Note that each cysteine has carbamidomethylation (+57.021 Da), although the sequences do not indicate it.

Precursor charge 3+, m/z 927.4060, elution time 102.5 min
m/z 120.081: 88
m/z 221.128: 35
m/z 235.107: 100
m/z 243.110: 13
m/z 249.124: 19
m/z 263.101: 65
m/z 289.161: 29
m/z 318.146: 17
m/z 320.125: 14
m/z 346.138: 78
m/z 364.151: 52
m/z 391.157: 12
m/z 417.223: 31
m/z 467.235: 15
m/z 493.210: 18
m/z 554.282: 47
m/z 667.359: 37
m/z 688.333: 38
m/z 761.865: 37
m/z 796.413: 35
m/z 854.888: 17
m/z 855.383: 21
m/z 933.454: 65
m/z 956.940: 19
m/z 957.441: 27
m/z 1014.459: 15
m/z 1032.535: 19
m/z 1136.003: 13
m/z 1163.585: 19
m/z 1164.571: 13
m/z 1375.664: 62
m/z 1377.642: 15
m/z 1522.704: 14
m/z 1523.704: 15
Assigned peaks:
a2	235.107
Imm-F	120.081
b3-H2O	346.138
b2	263.101
y8	933.454
y12	1375.664
b3	364.151
y5	554.282
y12²⁺	688.333
y6	667.359
y13²⁺	761.865
int. FT-CO	221.128
y7	796.413
y4	417.223
y3	289.161
y17²⁺ iso1	957.441
y15²⁺ iso1	855.383
y9	1032.535
y10	1163.585
int. FT	249.124
y17²⁺	956.940
b4-H2O	493.210
y15²⁺	854.888
y13 iso1	1523.704
y8²⁺	467.235
y18²⁺	1014.459
int. DGF	320.125
y13	1522.704
int. NQ	243.110
Peptide call: DFTFNQDGFADFPDMVHELHQGGR
P(correct): 99%
Chemical formula: C123H170N34O39S | Calculated mass: 2779.2085 Da | Explained intensity: 94% | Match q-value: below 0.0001

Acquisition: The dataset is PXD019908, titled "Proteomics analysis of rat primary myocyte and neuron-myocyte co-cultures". organism=Rattus norvegicus. Proteolytic enzyme: trypsin. Spectra from Q Exactive.